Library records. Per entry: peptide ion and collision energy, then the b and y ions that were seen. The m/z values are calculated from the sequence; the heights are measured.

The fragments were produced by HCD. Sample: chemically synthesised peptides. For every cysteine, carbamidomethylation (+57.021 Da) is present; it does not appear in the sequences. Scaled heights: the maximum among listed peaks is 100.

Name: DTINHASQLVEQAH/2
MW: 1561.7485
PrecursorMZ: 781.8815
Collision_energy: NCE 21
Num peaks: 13
156.077 100 y1
227.114 25 y2
484.215 50 y4
581.268 25 b5
617.302 50 y11^2
652.305 25 b6
673.844 25 y12^2
704.347 25 b13^2
724.368 50 y13^2
911.458 50 y8
982.495 25 y9
1079.548 50 b10
1407.686 50 b13

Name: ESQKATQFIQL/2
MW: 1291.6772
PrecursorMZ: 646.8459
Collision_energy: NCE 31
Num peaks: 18
132.102 12 y1
217.082 5 b2
260.160 100 y2
345.140 2 b3
373.245 10 y3
387.193 14 b7^2
460.727 25 b8^2
473.235 6 b4
517.269 10 b9^2
520.313 4 y4
544.273 17 b5
645.320 13 b6
648.372 4 y5
773.379 47 b7
920.447 70 b8
948.551 5 y8
1033.531 41 b9
1161.590 4 b10

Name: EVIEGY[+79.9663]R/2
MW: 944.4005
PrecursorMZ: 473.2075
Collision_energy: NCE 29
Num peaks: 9
175.119 8 y1
229.118 29 b2
342.202 3 b3
359.152 17 y5^2
418.149 4 y2
475.170 93 y3
604.213 86 y4
717.297 100 y5
816.365 3 y6

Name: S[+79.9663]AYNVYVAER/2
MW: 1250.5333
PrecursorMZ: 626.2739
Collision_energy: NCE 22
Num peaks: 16
175.119 6 y1
239.043 6 b2
304.162 5 y2
375.199 25 y3
402.106 22 b3
425.725 2 y7^2
474.267 24 y4
507.256 13 y8^2
516.149 9 b4
615.217 25 b5
637.330 100 y5
736.399 34 y6
778.281 2 b6
850.442 97 y7
877.349 1 b7
1013.505 14 y8

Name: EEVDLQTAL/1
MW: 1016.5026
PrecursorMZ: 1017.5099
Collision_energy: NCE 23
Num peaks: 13
203.139 2 y2
259.092 5 b2
304.187 3 y3
358.161 10 b3
432.245 51 y4
473.188 19 b4
545.329 11 y5
586.272 45 b5
660.356 6 y6
714.330 83 b6
759.425 9 y7
815.378 83 b7
886.415 100 b8

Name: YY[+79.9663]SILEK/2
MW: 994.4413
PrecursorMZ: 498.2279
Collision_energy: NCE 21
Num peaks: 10
147.113 42 y1
276.155 31 y2
389.239 21 y3
407.100 74 b2
494.132 18 b3
589.356 100 y5
607.216 28 b4
720.300 19 b5
832.385 62 y6
849.343 16 b6

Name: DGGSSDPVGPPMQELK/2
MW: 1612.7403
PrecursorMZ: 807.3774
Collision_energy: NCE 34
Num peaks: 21
147.113 37 y1
173.056 18 b2
230.077 40 b3
260.197 22 y2
317.109 31 b4
389.239 8 y3
404.141 6 b5
517.298 10 y4
519.168 19 b6
548.297 14 y10^2
616.221 3 b7
648.339 6 y5
649.326 2 y12^2
715.289 10 b8
745.391 27 y6
772.311 7 b9
842.444 77 y7
899.466 100 y8
998.534 10 y9
1095.587 57 y10
1210.614 5 y11

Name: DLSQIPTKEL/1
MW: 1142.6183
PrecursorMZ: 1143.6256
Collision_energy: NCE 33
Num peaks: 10
229.118 36 b2
316.150 10 b3
389.239 22 y3
444.209 28 b4
490.287 7 y4
557.293 10 b5
587.340 100 y5
700.424 9 y6
915.515 2 y8
1012.531 6 b9

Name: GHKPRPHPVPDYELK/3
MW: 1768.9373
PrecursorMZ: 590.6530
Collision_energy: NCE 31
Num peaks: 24
147.113 32 y1
195.088 100 b2
260.197 45 y2
323.183 11 b3
382.695 3 y6^2
389.239 4 y3
405.728 13 b7^2
454.254 12 b8^2
480.755 3 y8^2
503.788 35 b9^2
552.303 24 y4
576.336 4 b5
609.828 26 b11^2
667.330 4 y5
691.360 15 b12^2
724.388 88 y12^2
755.881 42 b13^2
764.383 66 y6
788.436 53 y13^2
810.448 37 b7
863.451 3 y7
960.504 11 y8
1006.569 16 b9
1194.615 4 y10

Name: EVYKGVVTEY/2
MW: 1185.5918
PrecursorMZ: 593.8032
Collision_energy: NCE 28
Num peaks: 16
182.081 100 y1
229.118 13 b2
311.124 13 y2
392.182 2 b3
412.171 16 y3
438.745 2 b8^2
503.266 8 b9^2
511.240 5 y4
520.277 2 b4
577.298 3 b5
676.366 16 b6
775.435 26 b7
795.425 5 y7
876.483 17 b8
958.488 24 y8
1005.525 24 b9

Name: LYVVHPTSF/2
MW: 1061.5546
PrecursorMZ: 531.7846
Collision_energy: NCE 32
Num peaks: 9
166.086 41 y1
253.118 11 y2
277.155 53 b2
376.223 8 b3
451.219 74 y4
588.278 30 y5
687.346 20 y6
786.414 100 y7
949.478 42 y8

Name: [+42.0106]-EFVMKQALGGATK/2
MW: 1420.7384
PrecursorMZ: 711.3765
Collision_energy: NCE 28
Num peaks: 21
147.113 40 y1
248.160 23 y2
319.129 100 b2
319.198 5 y3
376.219 6 y4
418.197 98 b3
433.241 32 y5
437.261 16 y9^2
502.781 23 y10^2
546.325 19 y6
549.238 14 b4
552.316 29 y11^2
617.362 30 y7
625.850 100 y12^2
638.324 7 b12^2
745.420 57 y8
805.391 9 b6
873.515 54 y9
876.428 9 b7
1004.556 71 y10
1103.624 16 y11

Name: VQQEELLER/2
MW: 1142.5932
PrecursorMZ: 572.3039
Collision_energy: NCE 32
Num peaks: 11
175.119 11 y1
228.134 35 b2
304.162 12 y2
356.193 4 b3
417.246 16 y3
522.770 2 y8^2
530.330 18 y4
659.372 22 y5
788.415 37 y6
916.473 100 y7
1044.532 4 y8